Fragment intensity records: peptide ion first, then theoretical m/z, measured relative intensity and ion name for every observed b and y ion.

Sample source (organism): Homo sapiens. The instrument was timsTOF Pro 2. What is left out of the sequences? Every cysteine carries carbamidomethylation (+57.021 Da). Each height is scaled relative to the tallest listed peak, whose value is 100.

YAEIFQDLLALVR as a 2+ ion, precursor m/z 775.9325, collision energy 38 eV
364.1503 (100) (b3)
387.2714 (46) (y3)
458.3085 (22) (y4)
571.3926 (50) (y5)
624.3028 (14) (b5)
684.4767 (52) (y6)
752.3614 (39) (b6)
799.5036 (45) (y7)
867.3883 (14) (b7)
927.5622 (37) (y8)
980.4724 (35) (b8)
1074.6306 (68) (y9)
1093.5564 (68) (b9)
1187.7147 (13) (y10)
1316.7573 (25) (y11)
1387.7944 (19) (y12)

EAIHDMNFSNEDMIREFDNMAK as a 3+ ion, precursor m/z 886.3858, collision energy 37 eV
451.2299 (21) (b4)
463.2333 (60) (y4)
566.2569 (55) (b5)
627.8021 (82) (y10++)
697.2974 (51) (b6)
725.3287 (23) (y6)
811.3403 (40) (b7)
850.3743 (61) (y14++)
958.4088 (21) (b8)
1045.4408 (75) (b9)
1097.9620 (100) (b18++)
1103.9637 (42) (y18++)
1154.9835 (54) (b19++)
1172.4932 (24) (y19++)
1220.5038 (59) (b20++)
1256.0223 (57) (b21++)
1498.6665 (73) (y12)

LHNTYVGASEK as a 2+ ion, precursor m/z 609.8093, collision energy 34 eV
363.1874 (71) (y3)
491.2460 (100) (y5)
728.3726 (19) (b6)
753.3777 (53) (y7)
968.4683 (36) (y9)

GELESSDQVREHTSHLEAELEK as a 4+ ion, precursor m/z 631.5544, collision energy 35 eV
276.1554 (52) (y2)
389.2395 (56) (y3)
528.2720 (100) (y9++)
578.7958 (66) (y10++)
589.3192 (38) (y5)
684.3129 (32) (b12++)
718.3618 (38) (y6)
789.8972 (56) (y13++)
831.4458 (29) (y7)
903.4607 (6) (y15++)
967.9456 (29) (b17++)
968.5048 (86) (y8)
1048.0061 (7) (y18++)
1055.5367 (7) (y9)

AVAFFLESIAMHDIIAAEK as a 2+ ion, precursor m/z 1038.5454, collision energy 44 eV
389.2183 (48) (b4)
418.2296 (57) (y4)
536.2867 (100) (b5)
644.3978 (83) (y6)
649.3708 (32) (b6)
759.4247 (48) (y7)
778.4134 (42) (b7)
865.4454 (54) (b8)
896.4836 (10) (y8)
1027.5240 (56) (y9)
1049.5667 (38) (b10)
1098.5612 (52) (y10)
1180.6071 (35) (b11)
1211.6453 (62) (y11)
1298.6772 (20) (y12)
1427.7198 (21) (y13)
1432.6930 (29) (b13)
1540.8040 (27) (y14)

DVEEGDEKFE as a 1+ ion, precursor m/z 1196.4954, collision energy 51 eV
552.2664 (100) (y4)
645.2362 (72) (b6)
667.2933 (29) (y5)
724.3148 (41) (y6)
774.2788 (81) (b7)
853.3574 (83) (y7)
902.3738 (37) (b8)
1049.4421 (69) (b9)
1081.4684 (35) (y9)

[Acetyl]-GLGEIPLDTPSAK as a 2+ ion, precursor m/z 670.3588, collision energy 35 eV
270.1448 (61) (b3)
512.2715 (40) (b5)
609.3243 (32) (b6)
731.3934 (100) (y7)
1070.5729 (68) (y10)
1127.5942 (45) (y11)

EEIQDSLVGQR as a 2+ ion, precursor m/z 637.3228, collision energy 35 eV
259.0925 (48) (b2)
360.1990 (39) (y3)
372.1765 (37) (b3)
459.2674 (38) (y4)
500.2351 (28) (b4)
572.3515 (68) (y5)
659.3835 (27) (y6)
774.4105 (100) (y7)
902.4690 (30) (y8)
1015.5531 (12) (y9)

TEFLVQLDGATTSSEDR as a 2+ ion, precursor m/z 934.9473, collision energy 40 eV
231.0975 (94) (b2)
378.1660 (31) (b3)
491.2500 (61) (b4)
590.3184 (77) (b5)
795.3479 (52) (y7)
1003.5095 (90) (b9)
1038.4335 (100) (y10)
1151.5175 (66) (y11)

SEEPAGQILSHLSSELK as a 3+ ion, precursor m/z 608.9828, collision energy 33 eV
217.0819 (30) (b2)
260.1969 (26) (y2)
346.1245 (48) (b3)
389.2395 (30) (y3)
407.2269 (60) (y7++)
450.7429 (40) (y8++)
476.2715 (35) (y4)
507.2849 (45) (y9++)
563.3035 (69) (y5)
563.8270 (52) (y10++)
656.3670 (51) (y12++)
676.3876 (86) (y6)
691.8856 (41) (y13++)
699.2944 (29) (b7)
740.4119 (100) (y14++)
804.9332 (40) (y15++)
813.4465 (48) (y7)
900.4785 (48) (y8)
1013.5626 (29) (y9)
1126.6466 (21) (y10)
1254.7052 (22) (y11)
1382.7638 (15) (y13)

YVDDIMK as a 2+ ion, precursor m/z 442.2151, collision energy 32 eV
278.1533 (100) (y2)
391.2374 (67) (y3)
506.2643 (62) (y4)
621.2913 (77) (y5)
720.3597 (22) (y6)